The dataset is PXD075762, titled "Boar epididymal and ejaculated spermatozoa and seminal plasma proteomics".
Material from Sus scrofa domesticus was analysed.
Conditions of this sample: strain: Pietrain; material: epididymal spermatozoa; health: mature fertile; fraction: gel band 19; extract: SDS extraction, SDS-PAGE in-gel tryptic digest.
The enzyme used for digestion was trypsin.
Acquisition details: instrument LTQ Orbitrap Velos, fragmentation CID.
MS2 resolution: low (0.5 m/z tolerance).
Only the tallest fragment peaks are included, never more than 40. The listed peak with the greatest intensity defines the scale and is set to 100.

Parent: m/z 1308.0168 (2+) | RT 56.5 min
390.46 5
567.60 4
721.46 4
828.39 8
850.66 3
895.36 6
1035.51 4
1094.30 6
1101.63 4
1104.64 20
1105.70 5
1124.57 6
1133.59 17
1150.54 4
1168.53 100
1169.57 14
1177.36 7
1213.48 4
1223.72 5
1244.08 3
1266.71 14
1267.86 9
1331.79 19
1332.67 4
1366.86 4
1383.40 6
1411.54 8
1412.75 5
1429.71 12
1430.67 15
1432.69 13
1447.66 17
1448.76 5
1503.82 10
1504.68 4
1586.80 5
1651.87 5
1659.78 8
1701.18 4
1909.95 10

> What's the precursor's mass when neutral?
2614.019 Da. Working: subtract the proton mass 1.00728 from the m/z, then multiply by 2.

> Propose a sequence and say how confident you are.
DFSPVC[Carbamidomethyl]GSDM[Oxidation]ATYPNEC[Carbamidomethyl]TLC[Carbamidomethyl]M[Oxidation]K, confident

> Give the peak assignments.
y(9) (1168.53) | y(10) (1331.79) | y(19)++ (1133.59) | b(13) (1447.66) | b(13)-NH3 (1430.67) | b(12)-H2O (1266.71) | y(9) isotope (1169.57) | y(11) (1432.69) | b(13)-H2O (1429.71) | y(16) (1909.95) | y(12) (1503.82) | b(12)-H2O isotope (1267.86) | y(6) (828.39) | y(20)++ (1177.36) | b(10)-H2O (1094.30) | y(19)-H2O++ (1124.57) | b(13) isotope (1448.76) | y(10) isotope (1332.67) | y(17)++ (1035.51) | y(4) (567.60) | y(9)-H2O (1150.54) | y(12) isotope (1504.68) | b(8) (850.66)

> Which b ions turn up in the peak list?
b8 and b13.

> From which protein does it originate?
Serine protease inhibitor Kazal-type 1 (SPINK2, A0A4X1TSF7), residues 48 to 69 (other genes whose proteins hold it: 1).

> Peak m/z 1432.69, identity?
m/z 1432.69 = y(11); the last 11 residues (TYPNECTLCMK), charge 1+.

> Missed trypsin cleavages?
Missed cleavages: none.